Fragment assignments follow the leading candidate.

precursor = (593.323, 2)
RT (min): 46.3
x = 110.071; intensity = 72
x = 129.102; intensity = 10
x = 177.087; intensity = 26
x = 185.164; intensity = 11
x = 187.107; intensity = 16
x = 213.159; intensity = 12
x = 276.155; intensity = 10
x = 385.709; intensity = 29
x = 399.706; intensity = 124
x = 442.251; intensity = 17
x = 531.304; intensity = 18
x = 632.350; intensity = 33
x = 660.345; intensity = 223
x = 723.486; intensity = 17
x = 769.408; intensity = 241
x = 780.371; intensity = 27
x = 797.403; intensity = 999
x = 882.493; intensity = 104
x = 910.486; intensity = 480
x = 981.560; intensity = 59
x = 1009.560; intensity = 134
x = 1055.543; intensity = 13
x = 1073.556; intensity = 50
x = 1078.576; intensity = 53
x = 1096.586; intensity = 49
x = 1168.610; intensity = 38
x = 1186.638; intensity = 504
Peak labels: 177.087 y2; 276.155 y3; 531.304 b4; 660.345 b5; 797.403 b6; 910.486 b7; 1009.560 b8; 1096.586 b9; 780.371 b6-NH3; 1078.576 b9-H2O; 632.350 a5; 769.408 a6; 882.493 a7; 981.560 a8; 185.164 internal LV-CO; 187.107 internal VS; 213.159 internal LV; 110.071 imm. H
Sequences that fit:
#1 RLFNEHLVSA | high, 99%
Modifications: none | Elemental formula: C53H84N16O15 | Calculated mass: 1184.6302 Da | Bond coverage: 6 of 9 | Source protein: KICSTOR complex protein SZT2 (SZT2, Q5T011) | Location: 368-377 | Observed mass: 1184.631 Da

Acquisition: Conditions of this sample: organism: Homo sapiens infected with Mycobacterium bovis BCG; strain: THP-1; material: macrophage-like cells (PMA-differentiated); treatment: infection with BCG-GFP; extract: HLA class I-bound peptides (W6/32 immunoprecipitation); fraction: pooled odd HPLC fractions. Digestion enzyme: none used. Mass spectrometer used: Orbitrap Fusion Lumos.